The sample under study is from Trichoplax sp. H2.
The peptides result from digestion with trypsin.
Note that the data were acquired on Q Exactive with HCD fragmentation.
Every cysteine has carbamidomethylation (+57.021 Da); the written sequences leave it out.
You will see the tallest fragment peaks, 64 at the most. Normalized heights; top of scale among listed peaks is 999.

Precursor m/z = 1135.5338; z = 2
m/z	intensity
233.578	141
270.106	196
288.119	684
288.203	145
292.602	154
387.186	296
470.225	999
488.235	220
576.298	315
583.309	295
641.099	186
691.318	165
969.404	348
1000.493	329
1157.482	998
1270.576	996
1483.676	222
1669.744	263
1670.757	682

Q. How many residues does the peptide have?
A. 20 amino acid residues.

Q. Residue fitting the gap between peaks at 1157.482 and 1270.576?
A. The separation is 113.094, consistent with leucine or isoleucine (L/I) at residue mass 113.084.

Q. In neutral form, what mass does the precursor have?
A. Mass (neutral) 2269.053 Da, computed as (m/z − 1.00728) × 2.

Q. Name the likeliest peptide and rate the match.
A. (+42.01)-TSGVTLGENVLSTYDDCQLR - 0.99

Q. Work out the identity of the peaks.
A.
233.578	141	n/a
270.106	196	b3-H2O
288.119	684	b3
288.203	145	y2
292.602	154	n/a
387.186	296	b4
470.225	999	b5-H2O
488.235	220	b5
576.298	315	y4
583.309	295	b6-H2O
641.099	186	n/a
691.318	165	y5
969.404	348	y7
1000.493	329	b10
1157.482	998	y9
1270.576	996	y10
1483.676	222	y12
1669.744	263	y14
1670.757	682	n/a

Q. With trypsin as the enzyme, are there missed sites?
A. The peptide contains none.

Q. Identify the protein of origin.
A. ADF-H domain-containing protein (TRIADDRAFT_57086, B3S0K8, Trichoplax adhaerens), residues 2 to 21.

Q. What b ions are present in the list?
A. b3, b4, b5 and b10.